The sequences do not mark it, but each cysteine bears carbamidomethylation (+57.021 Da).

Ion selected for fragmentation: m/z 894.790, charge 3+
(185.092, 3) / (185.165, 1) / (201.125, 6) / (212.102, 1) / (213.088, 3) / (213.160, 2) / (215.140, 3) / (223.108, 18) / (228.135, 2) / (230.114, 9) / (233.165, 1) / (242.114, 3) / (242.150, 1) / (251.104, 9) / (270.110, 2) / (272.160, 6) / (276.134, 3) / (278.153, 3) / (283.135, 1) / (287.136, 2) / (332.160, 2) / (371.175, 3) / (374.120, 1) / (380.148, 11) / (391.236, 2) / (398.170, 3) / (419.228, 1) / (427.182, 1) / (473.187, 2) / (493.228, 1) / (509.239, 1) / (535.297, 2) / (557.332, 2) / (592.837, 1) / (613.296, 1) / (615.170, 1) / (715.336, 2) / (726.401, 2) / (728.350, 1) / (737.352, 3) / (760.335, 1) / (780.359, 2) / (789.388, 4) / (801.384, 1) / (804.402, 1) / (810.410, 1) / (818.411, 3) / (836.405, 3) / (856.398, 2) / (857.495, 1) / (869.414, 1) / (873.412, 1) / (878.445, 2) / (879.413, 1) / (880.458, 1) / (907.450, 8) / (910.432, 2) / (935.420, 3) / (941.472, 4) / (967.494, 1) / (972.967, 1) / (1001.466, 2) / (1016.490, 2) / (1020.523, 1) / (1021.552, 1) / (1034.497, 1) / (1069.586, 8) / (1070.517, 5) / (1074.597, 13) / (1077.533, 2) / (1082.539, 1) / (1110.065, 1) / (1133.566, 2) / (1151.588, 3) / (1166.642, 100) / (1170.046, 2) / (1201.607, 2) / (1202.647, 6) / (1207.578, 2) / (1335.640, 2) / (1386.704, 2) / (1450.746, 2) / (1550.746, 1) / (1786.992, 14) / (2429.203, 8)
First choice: TVAFPCISTGVYGYPPDQAVEVALK 0.90
Elemental formula: C123H188N28O37S
Monoisotopic mass: 2681.3411 Da
Explained intensity: 40%
Cleavages seen: 8 of 24
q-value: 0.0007
Protein match: ADP-ribose glycohydrolase MACROD1 (macrod1, F6PBM1)
Order not shown by the fragments: T1-V2, P5-I7, S8-G10, Y12-Y14, P16-K25
Assigned peaks:
mz,ion
201.125,b2
272.160,b3
371.175,int PCI
391.236,a4
419.228,b4
509.239,int PPDQA
535.297,y10++
789.388,b7
804.402,y22+++
1016.490,b10-H2O
1034.497,b10
1069.586,y10
1133.566,b11
1166.642,y11
1335.640,b13-H2O

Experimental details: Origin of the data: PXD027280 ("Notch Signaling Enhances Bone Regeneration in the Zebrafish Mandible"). The analysed material came from Danio rerio. The sample: material: regenerating mandible tissue. Proteins were proteolysed with trypsin. Measurements were performed with Q Exactive HF as the instrument. The peak lists were processed by MaxQuant, which moves fragments of known charge to their 1+ m/z.